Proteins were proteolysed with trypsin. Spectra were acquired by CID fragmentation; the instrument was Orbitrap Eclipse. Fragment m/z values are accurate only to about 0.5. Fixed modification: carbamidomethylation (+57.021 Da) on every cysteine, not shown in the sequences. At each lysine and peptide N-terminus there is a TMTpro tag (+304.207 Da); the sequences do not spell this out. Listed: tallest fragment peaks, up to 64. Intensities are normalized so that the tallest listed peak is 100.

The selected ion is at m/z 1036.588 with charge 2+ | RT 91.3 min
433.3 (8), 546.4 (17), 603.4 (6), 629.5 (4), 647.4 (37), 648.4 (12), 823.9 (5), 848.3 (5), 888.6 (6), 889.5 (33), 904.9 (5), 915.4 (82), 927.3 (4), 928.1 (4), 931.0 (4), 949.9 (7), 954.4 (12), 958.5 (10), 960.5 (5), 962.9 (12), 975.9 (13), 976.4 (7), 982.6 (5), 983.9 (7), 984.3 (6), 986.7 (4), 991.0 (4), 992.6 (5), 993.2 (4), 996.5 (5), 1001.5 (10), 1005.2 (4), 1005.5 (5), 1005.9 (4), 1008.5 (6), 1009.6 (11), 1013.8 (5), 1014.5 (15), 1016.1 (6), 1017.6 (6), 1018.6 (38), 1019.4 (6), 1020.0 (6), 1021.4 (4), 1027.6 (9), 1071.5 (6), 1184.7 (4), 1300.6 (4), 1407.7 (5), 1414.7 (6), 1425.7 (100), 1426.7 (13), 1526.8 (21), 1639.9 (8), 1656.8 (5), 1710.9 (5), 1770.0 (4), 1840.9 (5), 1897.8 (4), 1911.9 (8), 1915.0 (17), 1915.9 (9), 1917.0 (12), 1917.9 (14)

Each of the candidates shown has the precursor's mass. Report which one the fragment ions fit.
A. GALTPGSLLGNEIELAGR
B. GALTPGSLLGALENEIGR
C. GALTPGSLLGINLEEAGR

(A)
b and y ion matches: 17 for A, 14 for B and 15 for C.

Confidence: 0.99
Assigned peaks: 1425.7 [y14]; 647.4 [b4]; 1526.8 [y15]; 546.4 [b3]; 1426.7 [y14+i]; 648.4 [b4+i]; 1001.5 [b8]; 958.5 [y9]; 1027.6 [prec-H2O^2]; 433.3 [b2]; 1071.5 [y10]; 1414.7 [b12]; 888.6 [b7]; 1407.7 [y14-H2O]; 1840.9 [b16]; 1710.9 [y17]; 1656.8 [b14]; 1184.7 [y11]; 629.5 [b4-H2O]; 1770.0 [b15]